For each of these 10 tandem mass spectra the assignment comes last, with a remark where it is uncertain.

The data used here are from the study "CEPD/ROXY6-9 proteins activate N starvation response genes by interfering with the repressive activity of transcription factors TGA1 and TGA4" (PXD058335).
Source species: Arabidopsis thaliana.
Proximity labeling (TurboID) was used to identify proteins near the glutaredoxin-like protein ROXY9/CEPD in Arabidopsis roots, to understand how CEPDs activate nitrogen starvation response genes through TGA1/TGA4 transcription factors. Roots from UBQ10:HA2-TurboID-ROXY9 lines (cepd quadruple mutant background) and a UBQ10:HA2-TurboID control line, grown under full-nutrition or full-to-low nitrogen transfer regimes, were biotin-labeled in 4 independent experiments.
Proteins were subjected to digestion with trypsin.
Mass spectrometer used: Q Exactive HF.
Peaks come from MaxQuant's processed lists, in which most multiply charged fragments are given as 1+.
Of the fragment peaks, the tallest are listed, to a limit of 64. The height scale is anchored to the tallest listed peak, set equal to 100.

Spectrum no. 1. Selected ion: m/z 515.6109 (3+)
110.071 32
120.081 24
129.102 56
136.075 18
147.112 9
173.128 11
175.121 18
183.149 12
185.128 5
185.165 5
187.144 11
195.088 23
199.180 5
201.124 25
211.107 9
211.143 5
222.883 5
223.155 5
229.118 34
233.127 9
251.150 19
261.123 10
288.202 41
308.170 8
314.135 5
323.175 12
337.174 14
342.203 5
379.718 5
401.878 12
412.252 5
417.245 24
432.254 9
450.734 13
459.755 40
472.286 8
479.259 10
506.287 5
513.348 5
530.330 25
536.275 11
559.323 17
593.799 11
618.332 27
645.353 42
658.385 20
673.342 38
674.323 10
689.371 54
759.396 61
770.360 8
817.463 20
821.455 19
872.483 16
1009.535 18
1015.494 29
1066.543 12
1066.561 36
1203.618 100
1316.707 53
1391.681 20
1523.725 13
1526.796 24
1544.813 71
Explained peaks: y1+ +R = 175.12, y2+ +L = 288.20, y3+ +E = 417.25, y4+ +I = 530.33, y5+ +D = 645.35, y6+ +N = 759.40, y7+ +I = 872.48, y8+ +H = 1009.54, y9+ +G = 1066.56, y10+ +H = 1203.62, y10+++ = 401.88, y11+ +L = 1316.71, b2+ +[+27.9949]-TV = 229.12, b3+ +L = 342.20, b4+ +H = 479.26, b5+ +G = 536.28, b6+ +H = 673.34, b6++ = 337.17, b8++ +IN = 450.73, b9+ +D = 1015.49, y10-NH3++ = 593.80, b2-H2O+ = 211.11, a2+ = 201.12, prec+ = 1544.81, int. HG = 195.09, int. LH-CO = 223.16, int. LH = 251.15, int. LHG = 308.17, imm H = 110.07
Call: [+27.9949]-TVLHGHINDIELR (confidence 0.85)
Mods: formylation on the N-terminus
Error: +0.1 ppm

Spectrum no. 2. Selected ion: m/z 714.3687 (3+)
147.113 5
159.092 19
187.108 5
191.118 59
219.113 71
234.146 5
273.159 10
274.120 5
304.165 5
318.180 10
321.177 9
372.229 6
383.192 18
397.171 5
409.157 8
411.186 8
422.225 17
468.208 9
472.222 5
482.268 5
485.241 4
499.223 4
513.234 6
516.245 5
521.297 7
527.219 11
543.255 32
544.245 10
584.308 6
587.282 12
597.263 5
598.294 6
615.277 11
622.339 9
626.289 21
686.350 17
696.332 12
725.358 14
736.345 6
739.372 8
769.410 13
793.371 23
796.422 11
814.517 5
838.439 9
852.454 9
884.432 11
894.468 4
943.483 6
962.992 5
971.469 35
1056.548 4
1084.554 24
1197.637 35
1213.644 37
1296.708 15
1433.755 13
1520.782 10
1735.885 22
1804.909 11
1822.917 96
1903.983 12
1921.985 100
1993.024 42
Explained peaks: y1+ +K = 147.11, y2+ +S = 234.15, y3+ +S = 321.18, y4+ +T = 422.23, y5+ +V = 521.30, y6+ +T = 622.34, y7+ +F = 769.41, y8+ +D = 884.43, y9+ +S = 971.47, y10+ +L = 1084.55, y11+ +L = 1197.64, y12+ +V = 1296.71, y13+ +H = 1433.76, y14+ +S = 1520.78, y16+ +SQ = 1735.89, y17+ +S = 1822.92, y18+ +V = 1921.99, y19+ +A = 1993.02, b2+ +FA = 219.11, b3+ +V = 318.18, b10+ = 1056.55, b13++ +LSD = 686.35, y17-H2O+ = 1804.91, y18-H2O+ = 1903.98, a2+ = 191.12, int. VS = 187.11
Call: FAVSSQSHVLLSDFTVTSSK at M+1 (confidence 0.99)
Mods: none

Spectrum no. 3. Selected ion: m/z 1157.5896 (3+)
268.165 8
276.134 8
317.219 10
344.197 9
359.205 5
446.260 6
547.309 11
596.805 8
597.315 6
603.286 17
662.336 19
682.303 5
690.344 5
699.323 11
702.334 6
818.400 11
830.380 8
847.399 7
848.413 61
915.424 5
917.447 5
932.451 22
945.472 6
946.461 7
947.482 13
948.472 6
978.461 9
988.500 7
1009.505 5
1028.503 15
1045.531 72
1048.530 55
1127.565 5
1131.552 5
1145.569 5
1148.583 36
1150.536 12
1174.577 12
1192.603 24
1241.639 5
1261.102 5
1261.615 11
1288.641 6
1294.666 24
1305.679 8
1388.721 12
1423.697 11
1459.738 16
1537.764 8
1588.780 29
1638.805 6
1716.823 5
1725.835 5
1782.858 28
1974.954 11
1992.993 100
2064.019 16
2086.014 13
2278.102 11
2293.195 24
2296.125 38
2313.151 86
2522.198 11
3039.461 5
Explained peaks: y3+ +LGK = 317.22, y4+ +E = 446.26, y5+ +T = 547.31, y6+ +D = 662.34, y7+ +W = 848.41, y8+ +V = 947.48, y9+ +T = 1048.53, y11+ +FV = 1294.67, y12+ +E = 1423.70, y13+ +N = 1537.76, y14+ +T = 1638.81, y15+ +S = 1725.84, y16+ +G = 1782.86, y17++ +I = 948.47, y18+ +P = 1992.99, y19+ +A = 2064.02, b6+ = 690.34, b8+ +GA = 818.40, b9+ +N = 932.45, b10+ +L = 1045.53, b11+ +F = 1192.60, b12+ +I = 1305.68, b9-NH3+ = 915.42, b10-NH3+ = 1028.50, b11-H2O+ = 1174.58, b13-H2O+ = 1388.72, int. PIG = 268.17, int. FQ = 276.13
Call: VVFQESGANLFITAPIGSTNEFVTVWDTELGK at M+1 (confidence 0.99)
Mods: none

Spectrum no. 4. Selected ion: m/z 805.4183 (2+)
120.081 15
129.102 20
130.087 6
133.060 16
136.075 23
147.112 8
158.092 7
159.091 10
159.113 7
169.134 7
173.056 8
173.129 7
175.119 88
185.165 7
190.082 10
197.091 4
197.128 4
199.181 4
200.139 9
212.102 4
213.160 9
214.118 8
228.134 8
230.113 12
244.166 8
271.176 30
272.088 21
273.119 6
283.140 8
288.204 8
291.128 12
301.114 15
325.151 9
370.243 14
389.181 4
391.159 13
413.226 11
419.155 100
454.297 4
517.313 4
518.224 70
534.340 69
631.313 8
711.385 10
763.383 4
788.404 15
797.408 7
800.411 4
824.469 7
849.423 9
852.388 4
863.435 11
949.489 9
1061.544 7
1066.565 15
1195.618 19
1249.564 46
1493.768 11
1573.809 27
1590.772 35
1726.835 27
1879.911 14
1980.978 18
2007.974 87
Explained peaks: y1+ +R = 175.12, y3+ +TH = 413.23, y6+ +NAL = 711.39, y7+ +L = 824.47, y9+ +NQ = 1066.57, y10+ +E = 1195.62, y13+ +GQL = 1493.77, b2+ +N[+0.9840]G = 173.06, b3+ +Q = 301.11, y1-NH3+ = 158.09, a3+ = 273.12
Call: N[+0.9840]GQLENQLNALTHR at M+1 (confidence 0.60)

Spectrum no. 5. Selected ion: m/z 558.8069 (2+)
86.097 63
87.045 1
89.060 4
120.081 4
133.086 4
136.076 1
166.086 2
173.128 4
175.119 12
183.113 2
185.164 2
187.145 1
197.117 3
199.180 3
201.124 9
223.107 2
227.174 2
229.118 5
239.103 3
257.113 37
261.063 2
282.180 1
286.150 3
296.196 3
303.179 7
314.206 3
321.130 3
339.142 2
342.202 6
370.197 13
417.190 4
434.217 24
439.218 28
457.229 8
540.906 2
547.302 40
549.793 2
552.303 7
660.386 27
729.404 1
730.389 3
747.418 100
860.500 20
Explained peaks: y1+ +R = 175.12, y2+ +Q = 303.18, y3+ +M = 434.22, y4+ +L = 547.30, y5+ +I = 660.39, y6+ +S = 747.42, y7+ +I = 860.50, b2+ +[+27.9949]-EV = 257.11, b3+ +I = 370.20, b4+ +S = 457.23, y2-NH3+ = 286.15, y3-NH3+ = 417.19, y6-H2O+ = 729.40, y6-NH3+ = 730.39, b2-H2O+ = 239.10, b4-H2O+ = 439.22, b5-H2O+ = 552.30, a2+ = 229.12, a3+ = 342.20, int. IS-CO = 173.13, int. IS-H2O = 183.11, int. IL-CO = 199.18, int. IS = 201.12, int. IL = 227.17, int. ISI-H2O = 296.20, int. ISI = 314.21, imm L/I = 86.10
Call: [+27.9949]-EVISILMQR (confidence 0.90)
Mods: formylation on the N-terminus
Error: -1.5 ppm

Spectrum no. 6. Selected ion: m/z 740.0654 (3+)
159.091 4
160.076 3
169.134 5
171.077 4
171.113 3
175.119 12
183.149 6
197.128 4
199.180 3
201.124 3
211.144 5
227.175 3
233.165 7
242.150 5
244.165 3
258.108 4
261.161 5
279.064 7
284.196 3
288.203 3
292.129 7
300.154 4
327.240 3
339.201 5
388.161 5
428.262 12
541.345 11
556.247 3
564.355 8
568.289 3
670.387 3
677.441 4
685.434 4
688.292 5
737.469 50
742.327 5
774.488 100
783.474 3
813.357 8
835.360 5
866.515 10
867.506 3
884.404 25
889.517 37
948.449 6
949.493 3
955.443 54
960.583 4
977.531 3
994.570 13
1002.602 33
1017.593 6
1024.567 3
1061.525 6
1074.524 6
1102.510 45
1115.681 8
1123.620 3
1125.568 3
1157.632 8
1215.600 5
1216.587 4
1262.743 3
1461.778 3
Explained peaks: y1+ +R = 175.12, y2+ +I = 288.20, y4+ +YL = 564.36, y5+ +L = 677.44, y6+ +P = 774.49, y7+ +D = 889.52, y8+ +L = 1002.60, y9+ +I = 1115.68, y10+ +F = 1262.74, b3+ +SYH = 388.16, b5+ +PA = 556.25, b6+ +W = 742.33, b7+ +A = 813.36, b8+ +A = 884.40, b9+ +A = 955.44, b10+ +F = 1102.51, b11+ +I = 1215.60, int. PL-CO = 183.15, int. IL-CO = 199.18, int. PL = 211.14, int. IL = 227.18, int. FI-CO = 233.17, int. FI = 261.16, int. PAWAAA = 568.29, imm W = 159.09
Call: SYHPAWAAAFILDPLYLIR at M+1 (confidence 0.99)
Mods: none

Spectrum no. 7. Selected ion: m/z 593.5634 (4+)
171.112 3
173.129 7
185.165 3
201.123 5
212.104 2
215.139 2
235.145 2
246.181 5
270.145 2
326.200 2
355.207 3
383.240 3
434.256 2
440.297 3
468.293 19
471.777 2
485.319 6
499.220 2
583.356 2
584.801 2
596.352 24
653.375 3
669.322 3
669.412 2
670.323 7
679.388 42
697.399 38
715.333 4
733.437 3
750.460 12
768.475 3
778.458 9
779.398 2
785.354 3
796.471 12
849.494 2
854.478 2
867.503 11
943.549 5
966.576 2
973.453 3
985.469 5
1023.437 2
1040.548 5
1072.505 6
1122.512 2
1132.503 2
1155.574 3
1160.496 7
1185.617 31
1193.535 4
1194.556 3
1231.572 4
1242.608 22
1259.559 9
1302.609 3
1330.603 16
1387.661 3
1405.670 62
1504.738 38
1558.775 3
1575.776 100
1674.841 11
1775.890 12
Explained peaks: y2+ +VK = 246.18, y3+ +H = 383.24, y5+ +SL = 583.36, y7+ +RD = 854.48, y9+ +AD = 1040.55, y10+ +D = 1155.57, y11+ +S = 1242.61, y12+ +Y = 1405.67, y13+ +V = 1504.74, y14+ +A = 1575.78, y15+ +V = 1674.84, y16+ +T = 1775.89, b3+ +[+27.9949]-RLG = 355.21, b4+ +I = 468.29, b5+ +Q = 596.35, b6+ +T = 697.40, b7+ +V = 796.47, b8+ +A = 867.50, b8++ = 434.26, b9+ +V = 966.58, y12-H2O+ = 1387.66, b6-H2O+ = 679.39, b7-H2O+ = 778.46, b8-H2O+ = 849.49, a4+ = 440.30, a7+ = 768.48, int. LG = 171.11, int. TV-CO = 173.13, int. TV = 201.12
Call: [+27.9949]-RLGIQTVAVYSDADRDSLHVK (confidence 0.90)
Mods: formylation on the N-terminus
Error: -2.0 ppm

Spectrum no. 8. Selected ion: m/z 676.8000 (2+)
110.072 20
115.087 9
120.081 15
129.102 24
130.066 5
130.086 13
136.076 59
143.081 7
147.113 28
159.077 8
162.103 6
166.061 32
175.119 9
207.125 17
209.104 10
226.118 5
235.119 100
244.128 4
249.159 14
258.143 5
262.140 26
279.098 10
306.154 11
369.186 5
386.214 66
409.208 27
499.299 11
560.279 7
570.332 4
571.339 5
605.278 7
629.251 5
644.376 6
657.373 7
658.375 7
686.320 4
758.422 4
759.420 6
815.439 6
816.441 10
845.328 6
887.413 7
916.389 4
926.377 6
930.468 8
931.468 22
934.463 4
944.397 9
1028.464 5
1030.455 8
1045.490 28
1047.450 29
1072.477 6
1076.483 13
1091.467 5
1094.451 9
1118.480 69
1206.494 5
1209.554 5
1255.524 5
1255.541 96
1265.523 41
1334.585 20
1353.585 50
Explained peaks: y1+ +K = 147.11, y2+ +D = 262.14, y3+ +F = 409.21, b8+ = 944.40, b9+ +F = 1091.47, b10+ +D = 1206.49, y1-H2O+ = 129.10, y1-NH3+ = 130.09, y2-H2O+ = 244.13, b8-H2O+ = 926.38, imm F = 120.08
Call: RDQM[+15.9949]GPNEFDK (confidence 0.20); alternatively SAVSSSM[+15.9949]FNSYR at M+1 (confidence 0.20)
More than one sequence is compatible with the scan.

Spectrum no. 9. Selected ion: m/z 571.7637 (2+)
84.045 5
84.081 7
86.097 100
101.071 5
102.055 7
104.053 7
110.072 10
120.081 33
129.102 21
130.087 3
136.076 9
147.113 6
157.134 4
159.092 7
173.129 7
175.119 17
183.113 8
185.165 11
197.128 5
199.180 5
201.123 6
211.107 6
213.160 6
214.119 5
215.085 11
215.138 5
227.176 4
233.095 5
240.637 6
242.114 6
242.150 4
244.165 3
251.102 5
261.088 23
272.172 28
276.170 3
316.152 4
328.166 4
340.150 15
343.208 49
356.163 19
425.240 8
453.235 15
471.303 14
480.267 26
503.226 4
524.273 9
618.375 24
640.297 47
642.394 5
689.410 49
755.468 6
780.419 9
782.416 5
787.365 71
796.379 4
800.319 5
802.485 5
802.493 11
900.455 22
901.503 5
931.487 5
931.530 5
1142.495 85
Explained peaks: y1+ +R = 175.12, y2+ +P = 272.17, y3+ +A = 343.21, y4+ +H = 480.27, y4++ = 240.64, y5+ +C[+57.0215] = 640.30, y6+ +F = 787.37, y7+ +I = 900.46, b3+ +C[+39.9949]VI = 356.16, b4+ +F = 503.23, b6+ +C[+57.0215]H = 800.32, a2+ = 215.09, a3+ = 328.17, int. VI-CO = 185.17, int. VI = 213.16, imm L/I = 86.10, imm H = 110.07, imm F = 120.08
Call: C[+39.9949]VIFC[+57.0215]HAPR (confidence 0.75)

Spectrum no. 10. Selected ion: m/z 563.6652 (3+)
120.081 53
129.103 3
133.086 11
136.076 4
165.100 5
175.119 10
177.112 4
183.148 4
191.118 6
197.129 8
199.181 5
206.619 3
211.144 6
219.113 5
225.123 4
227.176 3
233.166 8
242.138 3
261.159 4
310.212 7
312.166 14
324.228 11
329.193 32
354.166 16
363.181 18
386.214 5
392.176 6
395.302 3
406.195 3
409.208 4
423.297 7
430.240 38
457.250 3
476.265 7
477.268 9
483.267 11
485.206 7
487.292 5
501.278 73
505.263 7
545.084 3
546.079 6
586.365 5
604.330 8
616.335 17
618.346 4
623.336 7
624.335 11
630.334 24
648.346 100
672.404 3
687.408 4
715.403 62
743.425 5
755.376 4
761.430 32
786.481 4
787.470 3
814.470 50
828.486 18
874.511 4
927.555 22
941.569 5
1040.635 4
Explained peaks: y1+ +R = 175.12, y3+ +PG = 329.19, y3++ = 165.10, y4+ +T = 430.24, y5+ +A = 501.28, y6+ +F = 648.35, y7+ +L = 761.43, y8+ +L = 874.51, y9++ +V = 487.29, b2+ +VP = 197.13, b3+ +I = 310.21, b4+ +I = 423.30, b5+ +Y = 586.37, b6+ +E = 715.40, b7+ +V = 814.47, b8+ +L = 927.56, b9+ +L = 1040.64, y3-NH3+ = 312.17, y4-H2O++ = 206.62, y5-H2O+ = 483.27, y5-H2O++ = 242.14, y6-H2O+ = 630.33, y7-H2O+ = 743.43, a4+ = 395.30, a6+ = 687.41, a7+ = 786.48, int. PI-CO = 183.15, int. FA-CO = 191.12, int. II-CO = 199.18, int. PI = 211.14, int. FA = 219.11, int. II = 227.18, int. LF-CO = 233.17, int. LF = 261.16, int. PII = 324.23, int. IYE = 406.20, int. IYEV = 505.26, int. PIIYE = 616.34, imm F = 120.08, imm Y = 136.08
Call: VPIIYEVLLFATPGR at M+1 (confidence 0.99)
Mods: none